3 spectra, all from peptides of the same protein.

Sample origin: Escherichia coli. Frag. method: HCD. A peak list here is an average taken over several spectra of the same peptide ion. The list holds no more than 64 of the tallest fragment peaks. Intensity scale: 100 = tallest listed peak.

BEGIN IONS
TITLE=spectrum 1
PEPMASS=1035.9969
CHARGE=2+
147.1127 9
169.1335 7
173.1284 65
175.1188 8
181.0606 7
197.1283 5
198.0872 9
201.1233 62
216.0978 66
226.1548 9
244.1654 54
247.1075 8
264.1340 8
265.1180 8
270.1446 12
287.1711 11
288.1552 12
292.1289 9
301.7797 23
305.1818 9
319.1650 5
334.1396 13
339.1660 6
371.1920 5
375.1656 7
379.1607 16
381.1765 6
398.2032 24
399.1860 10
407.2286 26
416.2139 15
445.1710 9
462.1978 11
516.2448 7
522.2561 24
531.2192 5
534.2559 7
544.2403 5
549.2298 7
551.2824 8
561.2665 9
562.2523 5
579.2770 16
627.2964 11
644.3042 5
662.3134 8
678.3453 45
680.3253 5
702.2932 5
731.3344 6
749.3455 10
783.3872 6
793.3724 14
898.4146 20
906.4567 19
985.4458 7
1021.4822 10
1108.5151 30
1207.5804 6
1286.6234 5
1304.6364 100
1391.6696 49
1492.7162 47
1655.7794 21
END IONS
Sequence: SLSQYTSPVSDLDGVDYPK
Match probability: 99%
Labelled peaks: 147.1127 [y1], 244.1654 [y2], 407.2286 [y3], 522.2561 [y4], 678.3453 [y6], 793.3724 [y7], 906.4567 [y8], 1021.4822 [y9], 1108.5151 [y10], 1207.5804 [y11], 1304.6364 [y12], 1391.6696 [y13], 1492.7162 [y14], 1655.7794 [y15], 201.1233 [b2], 288.1552 [b3], 416.2139 [b4], 579.2770 [b5], 680.3253 [b6], 226.1548 [y2-H2O], 1286.6234 [y12-H2O], 644.3042 [y12-NH3^2+], 270.1446 [b3-H2O], 398.2032 [b4-H2O], 399.1860 [b4-NH3], 561.2665 [b5-H2O], 562.2523 [b5-NH3], 662.3134 [b6-H2O], 749.3455 [b7-H2O], 173.1284 [a2], 551.2824 [a5], 169.1335 [int. PV-CO], 197.1283 [int. PV], 198.0872 [int. SQ-H2O], 216.0978 [int. SQ], 247.1075 [int. YT-H2O], 264.1340 [int. QY-CO], 265.1180 [int. YT], 292.1289 [int. QY], 371.1920 [int. SPVS], 379.1607 [int. SQY], 627.2964 [int. PVSDLD]

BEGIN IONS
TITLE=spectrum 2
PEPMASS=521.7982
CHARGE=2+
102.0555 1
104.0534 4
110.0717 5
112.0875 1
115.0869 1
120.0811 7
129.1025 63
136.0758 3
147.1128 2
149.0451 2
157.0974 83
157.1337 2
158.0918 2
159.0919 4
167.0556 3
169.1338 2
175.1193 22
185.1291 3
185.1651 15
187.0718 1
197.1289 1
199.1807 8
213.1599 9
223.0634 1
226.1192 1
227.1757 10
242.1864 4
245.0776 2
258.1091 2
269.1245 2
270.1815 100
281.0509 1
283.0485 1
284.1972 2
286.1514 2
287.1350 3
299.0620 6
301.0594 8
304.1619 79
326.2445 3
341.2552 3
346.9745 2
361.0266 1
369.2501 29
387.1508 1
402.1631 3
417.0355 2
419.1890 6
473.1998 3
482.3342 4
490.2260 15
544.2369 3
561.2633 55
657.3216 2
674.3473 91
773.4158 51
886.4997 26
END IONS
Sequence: (+43.01)-ILVIAADER
Match probability: 99%
Labelled peaks: 175.1193 [y1], 304.1619 [y2], 419.1890 [y3], 490.2260 [y4], 561.2633 [y5], 674.3473 [y6], 773.4158 [y7], 886.4997 [y8], 157.0974 [b1], 270.1815 [b2], 369.2501 [b3], 482.3342 [b4], 158.0918 [y1-NH3], 286.1514 [y2-H2O], 287.1350 [y2-NH3], 402.1631 [y3-NH3], 473.1998 [y4-NH3], 544.2369 [y5-NH3], 657.3216 [y6-NH3], 129.1025 [a1], 242.1864 [a2], 341.2552 [a3], 157.1337 [int. IA-CO], 185.1291 [int. IA], 185.1651 [int. LV-CO], 187.0718 [int. AD], 213.1599 [int. LV], 245.0776 [int. DE], 258.1091 [int. AAD], 284.1972 [int. VIA], 326.2445 [int. LVI], 387.1508 [int. AADE], 102.0555 [imm E], 112.0875 [imm R-NH3]

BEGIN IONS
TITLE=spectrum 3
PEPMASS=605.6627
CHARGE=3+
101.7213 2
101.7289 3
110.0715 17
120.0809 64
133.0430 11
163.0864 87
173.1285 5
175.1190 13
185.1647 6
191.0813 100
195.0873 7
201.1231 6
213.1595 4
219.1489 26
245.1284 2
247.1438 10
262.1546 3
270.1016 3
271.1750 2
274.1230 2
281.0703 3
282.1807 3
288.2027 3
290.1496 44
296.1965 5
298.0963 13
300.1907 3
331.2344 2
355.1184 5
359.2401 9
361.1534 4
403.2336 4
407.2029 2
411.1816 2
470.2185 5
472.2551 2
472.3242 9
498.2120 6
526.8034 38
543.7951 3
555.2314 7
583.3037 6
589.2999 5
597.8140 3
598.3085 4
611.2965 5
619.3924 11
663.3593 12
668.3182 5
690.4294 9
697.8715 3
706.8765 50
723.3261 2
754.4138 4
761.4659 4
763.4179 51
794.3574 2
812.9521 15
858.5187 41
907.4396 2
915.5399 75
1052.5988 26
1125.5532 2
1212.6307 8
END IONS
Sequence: (+43.01)-FVISLC(+57.02)HGPAAFLALR
Match probability: 99%
Labelled peaks: 175.1190 [y1], 288.2027 [y2], 359.2401 [y3], 472.3242 [y4], 619.3924 [y5], 690.4294 [y6], 761.4659 [y7], 858.5187 [y8], 915.5399 [y9], 1052.5988 [y10], 526.8034 [y10^2+], 1212.6307 [y11], 663.3593 [y12^2+], 706.8765 [y13^2+], 763.4179 [y14^2+], 812.9521 [y15^2+], 191.0813 [b1], 290.1496 [b2], 403.2336 [b3], 1125.5532 [b10], 271.1750 [y2-NH3], 598.3085 [y11-NH3^2+], 697.8715 [y13-H2O^2+], 754.4138 [y14-H2O^2+], 472.2551 [b4-H2O], 163.0864 [a1], 262.1546 [a2], 173.1285 [int. IS-CO], 185.1647 [int. VI-CO], 195.0873 [int. HG], 201.1231 [int. IS], 213.1595 [int. VI], 270.1016 [int. C(+57.02)H-CO], 274.1230 [int. LC(+57.02)], 282.1807 [int. VIS-H2O], 298.0963 [int. C(+57.02)H], 300.1907 [int. VIS], 355.1184 [int. C(+57.02)HG], 361.1534 [int. SLC(+57.02)], 411.1816 [int. LC(+57.02)H], 498.2120 [int. SLC(+57.02)H], 110.0715 [imm H], 120.0809 [imm F], 133.0430 [imm C(cam)]

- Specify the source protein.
  Protein/nucleic acid deglycase 1 (hchA, P31658).

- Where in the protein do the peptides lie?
  SLSQYTSPVSDLDGVDYPK (25-43), ILVIAADER (51-59), FVISLCHGPAAFLALR (180-195).

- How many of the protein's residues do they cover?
  They cover 16% of the protein, 44 of its 283 residues.